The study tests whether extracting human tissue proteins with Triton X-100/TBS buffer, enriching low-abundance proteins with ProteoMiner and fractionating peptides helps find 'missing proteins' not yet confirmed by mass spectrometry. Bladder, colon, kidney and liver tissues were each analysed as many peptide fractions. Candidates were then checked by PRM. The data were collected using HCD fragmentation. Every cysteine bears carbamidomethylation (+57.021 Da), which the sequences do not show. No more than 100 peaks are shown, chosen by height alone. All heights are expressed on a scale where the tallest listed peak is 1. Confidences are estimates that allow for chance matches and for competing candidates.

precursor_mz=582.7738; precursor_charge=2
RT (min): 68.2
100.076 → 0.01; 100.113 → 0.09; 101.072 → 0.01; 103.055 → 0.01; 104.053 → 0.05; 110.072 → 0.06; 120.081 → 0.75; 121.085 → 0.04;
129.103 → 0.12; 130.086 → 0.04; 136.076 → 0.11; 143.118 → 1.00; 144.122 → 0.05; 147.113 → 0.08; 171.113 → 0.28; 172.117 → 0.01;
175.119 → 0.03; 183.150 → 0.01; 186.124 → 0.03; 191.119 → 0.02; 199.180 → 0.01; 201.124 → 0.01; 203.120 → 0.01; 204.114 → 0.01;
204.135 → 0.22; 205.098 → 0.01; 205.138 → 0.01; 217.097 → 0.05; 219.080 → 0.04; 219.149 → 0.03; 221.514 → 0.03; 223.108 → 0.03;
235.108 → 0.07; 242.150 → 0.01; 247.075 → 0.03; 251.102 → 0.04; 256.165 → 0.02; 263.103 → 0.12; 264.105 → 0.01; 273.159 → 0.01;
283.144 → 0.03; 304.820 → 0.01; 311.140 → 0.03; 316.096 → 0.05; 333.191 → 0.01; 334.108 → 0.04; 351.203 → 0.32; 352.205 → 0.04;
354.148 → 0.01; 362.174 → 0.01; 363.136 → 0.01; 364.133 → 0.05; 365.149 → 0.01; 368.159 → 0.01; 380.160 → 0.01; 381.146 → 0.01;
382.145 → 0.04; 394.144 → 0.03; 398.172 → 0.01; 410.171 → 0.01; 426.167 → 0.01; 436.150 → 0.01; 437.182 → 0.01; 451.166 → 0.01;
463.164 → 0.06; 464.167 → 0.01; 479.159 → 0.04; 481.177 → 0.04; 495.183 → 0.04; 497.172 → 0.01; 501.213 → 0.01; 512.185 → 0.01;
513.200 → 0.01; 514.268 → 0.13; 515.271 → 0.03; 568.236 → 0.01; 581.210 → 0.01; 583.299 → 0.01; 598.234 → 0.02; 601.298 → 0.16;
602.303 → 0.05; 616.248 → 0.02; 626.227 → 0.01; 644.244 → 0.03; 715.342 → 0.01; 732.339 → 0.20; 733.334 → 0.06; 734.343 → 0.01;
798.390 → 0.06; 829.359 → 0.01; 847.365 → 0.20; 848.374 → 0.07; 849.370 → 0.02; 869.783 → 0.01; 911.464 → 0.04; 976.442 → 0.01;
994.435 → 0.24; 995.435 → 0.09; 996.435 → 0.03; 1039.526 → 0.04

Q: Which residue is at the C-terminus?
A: Lysine, symbol K.

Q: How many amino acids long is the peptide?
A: 10 amino acid residues.

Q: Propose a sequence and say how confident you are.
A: AVFDMSYFGK [high]

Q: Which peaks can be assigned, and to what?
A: 147.113 -> y1 | 204.135 -> y2 | 351.203 -> y3 | 514.268 -> y4 | 601.298 -> y5 | 732.339 -> y6 | 847.365 -> y7 | 994.435 -> y8 | 171.113 -> b2 | 129.103 -> y1-H2O | 130.086 -> y1-NH3 | 186.124 -> y2-H2O | 333.191 -> y3-H2O | 829.359 -> y7-H2O | 143.118 -> a2 | 205.098 -> FG internal | 219.080 -> MS internal | 223.108 -> SY-CO internal | 235.108 -> FD-CO internal | 247.075 -> DM internal | 251.102 -> SY internal | 263.103 -> FD internal | 283.144 -> YF-CO internal | 311.140 -> YF internal | 316.096 -> DMS-H2O internal | 334.108 -> DMS internal | 362.174 -> VFD internal | 364.133 -> MSY-H2O internal | 368.159 -> YFG internal | 380.160 -> SYF-H2O internal | 382.145 -> MSY internal | 394.144 -> FDM internal | 398.172 -> SYF internal | 481.177 -> FDMS internal | 497.172 -> DMSY internal | 104.053 -> M immonium | 120.081 -> F immonium | 136.076 -> Y immonium | 121.085 -> F immonium iso1 | 144.122 -> a2 iso1 | 172.117 -> b2 iso1 | 205.138 -> y2 iso1 | 264.105 -> FD internal iso1 | 352.205 -> y3 iso1 | 515.271 -> y4 iso1 | 602.303 -> y5 iso1 | 848.374 -> y7 iso1 | 849.370 -> y7 iso2 | 995.435 -> y8 iso1 | 996.435 -> y8 iso2